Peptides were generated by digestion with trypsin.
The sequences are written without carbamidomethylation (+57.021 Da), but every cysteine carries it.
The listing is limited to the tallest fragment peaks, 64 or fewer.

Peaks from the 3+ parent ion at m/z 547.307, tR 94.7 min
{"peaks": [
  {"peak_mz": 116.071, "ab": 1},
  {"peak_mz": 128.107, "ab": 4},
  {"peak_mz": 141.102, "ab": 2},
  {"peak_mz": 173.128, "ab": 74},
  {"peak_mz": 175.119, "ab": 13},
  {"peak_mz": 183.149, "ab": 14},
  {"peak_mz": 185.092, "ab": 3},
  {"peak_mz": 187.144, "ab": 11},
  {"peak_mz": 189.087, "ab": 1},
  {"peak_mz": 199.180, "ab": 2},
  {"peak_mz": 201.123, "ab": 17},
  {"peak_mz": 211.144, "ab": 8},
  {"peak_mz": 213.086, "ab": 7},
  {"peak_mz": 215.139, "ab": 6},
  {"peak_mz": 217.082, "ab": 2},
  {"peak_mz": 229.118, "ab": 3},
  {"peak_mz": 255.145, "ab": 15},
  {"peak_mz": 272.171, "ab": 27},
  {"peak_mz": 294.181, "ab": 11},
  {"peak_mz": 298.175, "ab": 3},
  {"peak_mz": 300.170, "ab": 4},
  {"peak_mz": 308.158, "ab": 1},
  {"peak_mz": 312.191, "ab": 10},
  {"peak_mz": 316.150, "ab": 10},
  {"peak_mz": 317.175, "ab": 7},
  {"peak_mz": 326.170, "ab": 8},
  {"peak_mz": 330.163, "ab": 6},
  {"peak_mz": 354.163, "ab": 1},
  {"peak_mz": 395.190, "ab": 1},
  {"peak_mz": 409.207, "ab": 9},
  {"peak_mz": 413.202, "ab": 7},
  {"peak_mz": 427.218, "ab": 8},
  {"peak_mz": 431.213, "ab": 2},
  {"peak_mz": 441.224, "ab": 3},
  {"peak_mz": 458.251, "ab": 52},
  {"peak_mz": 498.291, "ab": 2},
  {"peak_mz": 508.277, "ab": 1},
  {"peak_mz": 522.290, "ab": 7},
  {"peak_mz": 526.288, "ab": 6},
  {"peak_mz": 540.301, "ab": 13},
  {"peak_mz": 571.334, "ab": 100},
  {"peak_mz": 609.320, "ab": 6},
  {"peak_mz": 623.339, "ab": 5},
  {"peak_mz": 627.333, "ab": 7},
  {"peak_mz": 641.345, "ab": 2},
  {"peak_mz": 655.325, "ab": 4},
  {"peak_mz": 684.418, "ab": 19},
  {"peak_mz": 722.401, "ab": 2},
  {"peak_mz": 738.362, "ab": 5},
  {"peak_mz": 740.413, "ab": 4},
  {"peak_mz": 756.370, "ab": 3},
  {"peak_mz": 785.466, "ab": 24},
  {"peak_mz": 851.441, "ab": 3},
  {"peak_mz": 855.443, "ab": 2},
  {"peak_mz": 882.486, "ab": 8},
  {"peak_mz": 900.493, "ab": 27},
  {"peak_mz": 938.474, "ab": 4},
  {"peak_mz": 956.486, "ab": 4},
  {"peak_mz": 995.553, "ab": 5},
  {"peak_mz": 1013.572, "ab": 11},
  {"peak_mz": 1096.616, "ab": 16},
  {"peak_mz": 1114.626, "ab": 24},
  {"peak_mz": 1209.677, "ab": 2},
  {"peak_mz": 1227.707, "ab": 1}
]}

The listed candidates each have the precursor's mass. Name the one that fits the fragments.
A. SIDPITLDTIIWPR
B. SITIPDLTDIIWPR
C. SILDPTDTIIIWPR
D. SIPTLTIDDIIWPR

Choice A, SIDPITLDTIIWPR. Tally of matched b and y ions: 18 for A, 11 for B, 11 for C and 8 for D.

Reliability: secure
Matched peaks: y1 175.119 | y2 272.171 | y3 458.251 | y4 571.334 | y5 684.418 | y6 785.466 | y7 900.493 | y8 1013.572 | y9 1114.626 | y10 1227.707 | b2 201.123 | b3 316.150 | b4 413.202 | b5 526.288 | b6 627.333 | b7 740.413 | b8 855.443 | b9 956.486 | y2-NH3 255.145 | y3-NH3 441.224 | y7-H2O 882.486 | y8-H2O 2+ 498.291 | y9-H2O 1096.616 | b4-H2O 395.190 | b5-H2O 508.277 | b6-H2O 609.320 | b7-H2O 722.401 | b9-H2O 938.474 | a2 173.128 | internal PI-CO 183.149 | internal DP-CO 185.092 | internal IT-CO 187.144 | internal DT-CO 189.087 | internal PI 211.144 | internal DP 213.086 | internal IT 215.139 | internal DT 217.082 | internal ID 229.118 | internal PIT-H2O 294.181 | internal IW 300.170 | internal PIT 312.191 | internal IDP 326.170 | internal TLD 330.163 | internal DPIT 427.218 | internal TLDT 431.213 | internal PITLD 540.301 | internal PITLDT 641.345